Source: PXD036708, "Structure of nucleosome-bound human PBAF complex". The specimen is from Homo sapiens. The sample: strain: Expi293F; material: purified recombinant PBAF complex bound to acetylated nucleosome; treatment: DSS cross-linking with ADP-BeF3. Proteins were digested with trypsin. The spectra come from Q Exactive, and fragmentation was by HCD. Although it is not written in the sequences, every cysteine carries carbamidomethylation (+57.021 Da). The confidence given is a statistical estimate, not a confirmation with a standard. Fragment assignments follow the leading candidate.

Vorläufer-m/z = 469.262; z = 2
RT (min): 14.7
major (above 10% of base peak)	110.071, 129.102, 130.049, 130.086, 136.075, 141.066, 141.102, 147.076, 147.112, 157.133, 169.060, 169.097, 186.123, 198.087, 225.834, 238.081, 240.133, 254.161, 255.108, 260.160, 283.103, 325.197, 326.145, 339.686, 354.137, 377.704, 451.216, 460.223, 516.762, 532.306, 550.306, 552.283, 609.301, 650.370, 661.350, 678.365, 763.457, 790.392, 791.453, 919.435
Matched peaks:
  130.05 y1-NH3
  147.08 y1
  254.16 b2
  260.16 y2
  325.20 b3
  339.69 b6^2+
  550.31 b5
  650.37 a6
  678.37 b6
  763.46 a7
  791.45 b7
Best hit: RPAPQQIQ
P(correct): 98%
Also possible: none
Calculated monoisotopic mass: 936.5141 Da | Bonds covered: 5 of 7 | Protein: SWI/SNF-related matrix-associated actin-dependent regulator of chromatin subfamily D member 1 (SMARCD1, Q96GM5) | Position in protein: 102-109 | Organism: Homo sapiens | Observed mass: 936.509 Da